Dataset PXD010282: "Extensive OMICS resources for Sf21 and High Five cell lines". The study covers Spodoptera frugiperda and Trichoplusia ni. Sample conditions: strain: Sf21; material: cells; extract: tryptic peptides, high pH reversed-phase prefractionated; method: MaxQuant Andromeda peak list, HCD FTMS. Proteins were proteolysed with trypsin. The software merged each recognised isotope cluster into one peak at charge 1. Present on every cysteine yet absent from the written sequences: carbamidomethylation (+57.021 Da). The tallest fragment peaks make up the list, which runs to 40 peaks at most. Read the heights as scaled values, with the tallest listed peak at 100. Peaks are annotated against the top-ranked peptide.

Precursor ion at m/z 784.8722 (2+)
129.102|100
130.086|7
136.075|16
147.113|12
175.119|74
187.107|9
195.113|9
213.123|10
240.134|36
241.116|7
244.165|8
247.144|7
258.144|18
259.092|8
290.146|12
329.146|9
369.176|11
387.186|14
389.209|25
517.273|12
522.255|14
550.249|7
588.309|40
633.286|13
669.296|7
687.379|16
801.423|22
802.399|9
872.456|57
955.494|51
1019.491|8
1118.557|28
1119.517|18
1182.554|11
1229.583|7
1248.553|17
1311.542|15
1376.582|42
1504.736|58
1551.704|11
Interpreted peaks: 175.119 [y1 +R], 290.146 [y2 +D], 389.209 [y3 +V], 517.273 [y4 +Q], 588.309 [y5 +A], 687.379 [y6 +V], 801.423 [y7 +N], 872.456 [y8 +A], 1019.491 [y9 +M[+15.9949]], 1182.554 [y10 +Y], 258.144 [b2 +KE], 387.186 [b3 +E], 550.249 [b4 +Y], 955.494 [y9-CH4SO], 1118.557 [y10-CH4SO], 240.134 [b2-H2O], 241.116 [b2-NH3], 369.176 [b3-H2O], 633.286 [b5-CH4SO], 522.255 [a4], 259.092 [internal-EE], 136.075 [immonium Y]
Call: KEEYM[+15.9949]ANVAQVDR
Confidence: firm, 99%
Calculated mass: 1567.7301 Da; Explained intensity: 59%; Cleavages seen: 11 of 12; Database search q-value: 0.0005; Neutral mass: 1567.730 Da; Order not fixed by the main ion series: K1-E2